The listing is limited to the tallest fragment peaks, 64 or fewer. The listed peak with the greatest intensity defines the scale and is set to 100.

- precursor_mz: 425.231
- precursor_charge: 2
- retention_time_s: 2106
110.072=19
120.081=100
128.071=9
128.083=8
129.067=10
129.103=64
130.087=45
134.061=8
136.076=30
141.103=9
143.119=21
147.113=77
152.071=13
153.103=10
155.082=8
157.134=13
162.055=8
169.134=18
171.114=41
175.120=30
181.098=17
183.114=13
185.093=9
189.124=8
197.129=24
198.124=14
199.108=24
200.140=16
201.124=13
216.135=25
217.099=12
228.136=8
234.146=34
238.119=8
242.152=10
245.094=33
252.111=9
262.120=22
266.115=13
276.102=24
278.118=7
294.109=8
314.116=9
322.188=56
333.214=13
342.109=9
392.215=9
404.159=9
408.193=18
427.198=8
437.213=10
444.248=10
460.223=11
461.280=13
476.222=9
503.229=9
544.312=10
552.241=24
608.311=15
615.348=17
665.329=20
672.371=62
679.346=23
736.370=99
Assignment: LGAM(+15.99)QVSK (99%)
PTMs: oxidation on M4
Matched intensity: 45%
Backbone bonds with an ion: 7 of 7
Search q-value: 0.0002
Precursor neutral mass: 848.447 Da
Matched peaks:
- 147.11: y1
- 234.15: y2
- 333.21: y3
- 461.28: y4
- 608.31: y5
- 679.35: y6
- 736.37: y7
- 171.11: b2
- 242.15: b3
- 129.10: y1-H2O
- 130.09: y1-NH3
- 216.14: y2-H2O
- 444.25: y4-NH3
- 544.31: y5-CH4SO
- 615.35: y6-CH4SO
- 672.37: y7-CH4SO
- 153.10: b2-H2O
- 143.12: a2
- 276.10: internal GAM(+15.99)

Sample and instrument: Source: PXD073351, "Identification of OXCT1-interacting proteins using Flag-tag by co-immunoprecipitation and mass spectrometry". The analysed material came from Homo sapiens. Protein cleavage by trypsin. Measured on Q Exactive HF-X (HCD).